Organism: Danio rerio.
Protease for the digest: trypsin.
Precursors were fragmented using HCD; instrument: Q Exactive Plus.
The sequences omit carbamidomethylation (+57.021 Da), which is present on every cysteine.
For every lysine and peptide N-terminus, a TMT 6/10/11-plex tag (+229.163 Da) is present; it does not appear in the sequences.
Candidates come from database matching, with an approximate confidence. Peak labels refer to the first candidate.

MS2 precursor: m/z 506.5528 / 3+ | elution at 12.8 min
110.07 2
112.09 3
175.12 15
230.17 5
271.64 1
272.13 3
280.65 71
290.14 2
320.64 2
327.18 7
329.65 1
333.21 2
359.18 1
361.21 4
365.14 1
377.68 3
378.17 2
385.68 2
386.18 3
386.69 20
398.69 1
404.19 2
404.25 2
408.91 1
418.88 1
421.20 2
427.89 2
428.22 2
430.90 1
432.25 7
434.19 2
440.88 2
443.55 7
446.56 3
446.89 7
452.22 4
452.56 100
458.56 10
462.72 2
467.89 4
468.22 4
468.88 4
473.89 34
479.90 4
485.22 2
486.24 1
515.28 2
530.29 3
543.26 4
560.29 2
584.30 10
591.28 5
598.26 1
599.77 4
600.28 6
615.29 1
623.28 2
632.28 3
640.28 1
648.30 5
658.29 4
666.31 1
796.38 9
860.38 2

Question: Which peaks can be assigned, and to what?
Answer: 112.09 (immonium R-NH3), 175.12 (y(1)), 230.17 (cleaved tag), 271.64 (y(5)-H2O^2), 272.13 (y(2)-H2O), 280.65 (y(5)^2), 290.14 (y(2)), 329.65 (y(6)-NH3^2), 333.21 (a(1)), 361.21 (b(1)), 377.68 (y(7)-H2O^2), 378.17 (y(7)-NH3^2), 386.18 (internal-DGGR), 386.69 (y(7)^2), 404.25 (a(2)), 421.20 (y(8)-H3PO4^2), 432.25 (b(2)), 473.89 (p-H3PO4^3), 485.22 (p-CH4SO^3), 486.24 (y(4)-NH3), 515.28 (b(3)-CH4SO), 543.26 (y(5)-NH3), 560.29 (y(5)), 598.26 (internal-PDGGRD), 623.28 (b(10)-H3PO4^2), 648.30 (b(4)-H3PO4), 658.29 (y(6)-NH3), 860.38 (b(6)-H3PO4)

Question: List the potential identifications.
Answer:
  MAM[Oxidation]S[Phospho]PDGGRDR, almost certain, 99%

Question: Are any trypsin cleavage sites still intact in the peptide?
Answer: 1; cleavage was missed after R9.